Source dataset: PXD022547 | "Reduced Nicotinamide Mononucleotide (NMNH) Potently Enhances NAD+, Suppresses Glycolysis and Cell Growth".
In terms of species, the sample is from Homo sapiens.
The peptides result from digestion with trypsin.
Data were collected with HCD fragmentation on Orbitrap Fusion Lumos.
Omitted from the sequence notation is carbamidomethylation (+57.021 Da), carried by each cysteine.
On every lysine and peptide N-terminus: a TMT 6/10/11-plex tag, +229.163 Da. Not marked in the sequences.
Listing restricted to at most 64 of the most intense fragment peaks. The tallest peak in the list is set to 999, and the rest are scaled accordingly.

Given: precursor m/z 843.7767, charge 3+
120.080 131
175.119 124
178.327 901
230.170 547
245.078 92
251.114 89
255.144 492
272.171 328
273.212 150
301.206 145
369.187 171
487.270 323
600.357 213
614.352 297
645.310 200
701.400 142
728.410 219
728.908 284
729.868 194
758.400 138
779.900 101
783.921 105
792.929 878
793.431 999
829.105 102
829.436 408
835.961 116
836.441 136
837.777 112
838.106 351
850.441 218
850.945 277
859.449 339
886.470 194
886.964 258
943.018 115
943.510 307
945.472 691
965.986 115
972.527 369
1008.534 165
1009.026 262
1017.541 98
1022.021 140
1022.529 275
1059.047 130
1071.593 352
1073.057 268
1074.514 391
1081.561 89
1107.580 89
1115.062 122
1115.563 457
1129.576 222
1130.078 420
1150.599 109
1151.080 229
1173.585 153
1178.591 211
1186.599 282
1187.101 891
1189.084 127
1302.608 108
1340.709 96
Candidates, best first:
1. AGELTEDEVERVITIMQNPR (99%)
Chemical formula: C104[13C]4H182N29[15N]O37S
Intensity explained: 65%
Cleavages seen: 17 of 19
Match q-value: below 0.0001
Source protein: Small ribosomal subunit protein uS13 (RPS18, P62269)
Residues: 56-75
Observed mass: 2528.308 Da
Labelled peaks: 175.119 -> y1 | 230.170 -> intact tag | 245.078 -> int ED | 255.144 -> y2-NH3 | 272.171 -> y2 | 273.212 -> a1 | 301.206 -> b1 | 369.187 -> y3-NH3 | 487.270 -> b3 | 600.357 -> b4 | 614.352 -> y10²⁺ | 645.310 -> y5 | 701.400 -> b5 | 728.410 -> y12²⁺ | 728.908 -> y12²⁺ 13C | 729.868 -> b11²⁺ | 758.400 -> y6 | 783.921 -> y13-H2O²⁺ | 792.929 -> y13²⁺ | 793.431 -> y13²⁺ 13C | 837.777 -> parent-H2O³⁺ | 838.106 -> parent-NH3³⁺ | 850.441 -> y14²⁺ | 850.945 -> y14²⁺ 13C | 859.449 -> y7 | 886.470 -> b14²⁺ | 943.018 -> b15²⁺ | 945.472 -> b7 | 972.527 -> y8 | 1008.534 -> b16²⁺ | 1022.021 -> y17²⁺ | 1022.529 -> y17²⁺ 13C | 1071.593 -> y9 | 1074.514 -> b8 | 1115.062 -> y19²⁺ | 1129.576 -> b18²⁺ | 1130.078 -> b18²⁺ 13C | 1173.585 -> b9 | 1302.608 -> b10